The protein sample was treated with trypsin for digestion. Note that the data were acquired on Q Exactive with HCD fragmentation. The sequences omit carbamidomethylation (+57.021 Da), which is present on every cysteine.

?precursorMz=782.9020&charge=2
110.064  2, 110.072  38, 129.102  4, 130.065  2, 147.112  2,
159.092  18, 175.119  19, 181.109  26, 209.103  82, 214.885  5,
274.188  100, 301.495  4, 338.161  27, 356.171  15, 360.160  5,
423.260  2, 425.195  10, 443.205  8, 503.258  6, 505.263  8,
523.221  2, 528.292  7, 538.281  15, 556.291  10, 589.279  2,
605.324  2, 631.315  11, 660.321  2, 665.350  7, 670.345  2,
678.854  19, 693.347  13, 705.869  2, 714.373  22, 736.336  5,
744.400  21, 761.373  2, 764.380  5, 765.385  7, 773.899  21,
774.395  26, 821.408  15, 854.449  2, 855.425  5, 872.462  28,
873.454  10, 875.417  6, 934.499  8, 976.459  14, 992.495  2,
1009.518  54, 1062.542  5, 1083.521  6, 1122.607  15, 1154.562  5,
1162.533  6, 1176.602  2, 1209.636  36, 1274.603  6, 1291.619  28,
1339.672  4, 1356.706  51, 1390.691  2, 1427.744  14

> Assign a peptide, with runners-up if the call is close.
HAFSLHQLQNDVR
ID confidence: very strong

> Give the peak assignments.
H immonium (110.072), y1 (175.119), a2 (181.109), b2 (209.103), y2 (274.188), b3-H2O (338.161), b3 (356.171), b4-H2O (425.195), b4 (443.205), y4 (503.258), y8²⁺ (505.263), a5 (528.292), b5-H2O (538.281), b5 (556.291), y10²⁺ (605.324), y5 (631.315), a6 (665.350), y11-NH3²⁺ (670.345), y11²⁺ (678.854), b6 (693.347), y12-NH3²⁺ (705.869), y12²⁺ (714.373), y6 (744.400), p-H2O²⁺ (773.899), p-NH3²⁺ (774.395), b7 (821.408), y7-H2O (854.449), y7-NH3 (855.425), y7 (872.462), b8 (934.499), y8-NH3 (992.495), y8 (1009.518), b9 (1062.542), y9 (1122.607), b10 (1176.602), y10 (1209.636), b11-NH3 (1274.603), b11 (1291.619), y11-NH3 (1339.672), y11 (1356.706), b12 (1390.691), y12 (1427.744)

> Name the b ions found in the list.
b2, b3, b4, b5, b6, b7, b8, b9, b10, b11 and b12.

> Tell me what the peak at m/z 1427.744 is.
At m/z 1427.744: y12, corresponding to the last 12 residues (AFSLHQLQNDVR), charge 1+.